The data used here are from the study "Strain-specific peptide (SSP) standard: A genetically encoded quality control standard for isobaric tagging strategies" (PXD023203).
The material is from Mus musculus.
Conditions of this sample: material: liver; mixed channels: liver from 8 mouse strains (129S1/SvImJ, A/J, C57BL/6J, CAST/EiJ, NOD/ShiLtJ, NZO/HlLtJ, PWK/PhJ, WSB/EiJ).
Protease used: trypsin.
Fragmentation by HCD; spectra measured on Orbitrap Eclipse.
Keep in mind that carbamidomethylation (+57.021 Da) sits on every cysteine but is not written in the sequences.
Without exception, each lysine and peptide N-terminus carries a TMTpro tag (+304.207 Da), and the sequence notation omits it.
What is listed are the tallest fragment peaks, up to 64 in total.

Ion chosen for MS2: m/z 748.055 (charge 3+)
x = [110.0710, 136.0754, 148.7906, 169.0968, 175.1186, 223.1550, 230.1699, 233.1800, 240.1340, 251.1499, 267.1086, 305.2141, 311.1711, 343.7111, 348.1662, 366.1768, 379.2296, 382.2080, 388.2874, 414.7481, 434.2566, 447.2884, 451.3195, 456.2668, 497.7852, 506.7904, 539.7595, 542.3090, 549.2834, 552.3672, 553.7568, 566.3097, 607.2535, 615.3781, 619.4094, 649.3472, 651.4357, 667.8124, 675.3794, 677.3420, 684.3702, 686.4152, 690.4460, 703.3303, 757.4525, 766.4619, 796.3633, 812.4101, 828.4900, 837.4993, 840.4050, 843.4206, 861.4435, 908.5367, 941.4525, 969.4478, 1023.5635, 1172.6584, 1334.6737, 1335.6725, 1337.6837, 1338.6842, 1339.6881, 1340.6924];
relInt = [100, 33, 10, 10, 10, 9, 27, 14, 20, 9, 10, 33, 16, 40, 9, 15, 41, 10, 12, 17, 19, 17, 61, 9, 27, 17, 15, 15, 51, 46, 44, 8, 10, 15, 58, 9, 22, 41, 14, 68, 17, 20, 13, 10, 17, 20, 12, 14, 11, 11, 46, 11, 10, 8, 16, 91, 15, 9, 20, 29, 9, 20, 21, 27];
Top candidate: EDQYEHLDAADVTK - 99%
Modifications: only the fixed ones | Calculated monoisotopic mass: 2241.1410 Da | Taxon: Mus musculus | Neutral mass: 2241.143 Da | Order taken from the database: none
Labelled peaks:
  110.07 imm H
  136.08 imm Y
  223.16 internal HL-CO
  251.15 internal HL
  267.11 internal EH
  305.21 tag ion
  366.18 internal HLD
  434.26 b1+
  451.32 y1+
  549.28 b2+
  552.37 y2+
  553.76 b6++
  649.35 a3+
  651.44 y3+
  667.81 b8++
  677.34 b3+
  703.33 b9++
  766.46 y4+
  796.36 b11++
  812.41 a4+
  837.50 y5+
  840.41 b4+
  908.54 y6+
  941.45 a5+
  969.45 b5+
  1023.56 y7+